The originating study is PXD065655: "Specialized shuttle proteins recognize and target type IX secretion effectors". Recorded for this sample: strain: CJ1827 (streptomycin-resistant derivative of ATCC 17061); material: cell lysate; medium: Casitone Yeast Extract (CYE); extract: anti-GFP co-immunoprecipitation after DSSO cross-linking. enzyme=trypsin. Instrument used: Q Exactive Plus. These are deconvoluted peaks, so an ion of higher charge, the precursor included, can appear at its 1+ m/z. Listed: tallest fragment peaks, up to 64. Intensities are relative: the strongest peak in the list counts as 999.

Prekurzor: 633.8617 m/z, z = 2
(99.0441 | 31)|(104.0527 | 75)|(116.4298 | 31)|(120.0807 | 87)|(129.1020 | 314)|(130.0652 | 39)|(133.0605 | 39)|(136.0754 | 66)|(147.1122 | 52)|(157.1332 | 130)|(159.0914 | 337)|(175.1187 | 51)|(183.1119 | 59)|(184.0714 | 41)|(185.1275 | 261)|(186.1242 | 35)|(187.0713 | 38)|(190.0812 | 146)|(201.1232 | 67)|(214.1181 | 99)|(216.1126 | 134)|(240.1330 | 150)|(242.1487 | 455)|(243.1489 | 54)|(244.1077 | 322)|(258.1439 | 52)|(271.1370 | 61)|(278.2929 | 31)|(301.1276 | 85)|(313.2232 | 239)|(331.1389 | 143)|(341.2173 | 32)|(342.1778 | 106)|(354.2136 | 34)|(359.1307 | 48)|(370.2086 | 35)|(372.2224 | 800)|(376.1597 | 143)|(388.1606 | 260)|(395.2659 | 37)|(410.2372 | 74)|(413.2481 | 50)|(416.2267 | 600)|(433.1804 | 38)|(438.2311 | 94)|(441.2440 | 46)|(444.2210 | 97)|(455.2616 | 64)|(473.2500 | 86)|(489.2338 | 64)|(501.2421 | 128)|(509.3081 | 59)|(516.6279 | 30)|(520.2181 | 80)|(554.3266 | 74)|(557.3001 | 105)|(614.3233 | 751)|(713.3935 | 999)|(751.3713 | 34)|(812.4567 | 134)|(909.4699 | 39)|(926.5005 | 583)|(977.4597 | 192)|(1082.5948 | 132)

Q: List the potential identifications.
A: {"IAGVNVVGGGAPGAK": 0.99}

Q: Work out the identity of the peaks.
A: 147.1122 [y1 +K]; 372.2224 [y4 +PGA]; 557.3001 [y7 +GGA]; 614.3233 [y8 +G]; 713.3935 [y9 +V]; 812.4567 [y10 +V]; 926.5005 [y11 +N]; 1082.5948 [y13 +GV]; 185.1275 [b2 +IA]; 242.1487 [b3 +G]; 341.2173 [b4 +V]; 455.2616 [b5 +N]; 554.3266 [b6 +V]; 129.1020 [y1-H2O]; 201.1232 [y2-NH3]; 258.1439 [y3-NH3]; 354.2136 [y4-H2O]; 909.4699 [y11-NH3]; 438.2311 [b5-NH3]; 157.1332 [a2]; 313.2232 [a4]; 186.1242 [internal VN-CO]; 214.1181 [internal VN]; 271.1370 [internal GVN]; 342.1778 [internal AGVN]; 370.2086 [internal GVNV]

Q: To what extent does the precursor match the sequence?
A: theoretical_mz=633.8619; error=-0.3 ppm.

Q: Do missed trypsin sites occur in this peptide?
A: Zero.

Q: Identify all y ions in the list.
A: y1, y4, y7, y8, y9, y10, y11 and y13.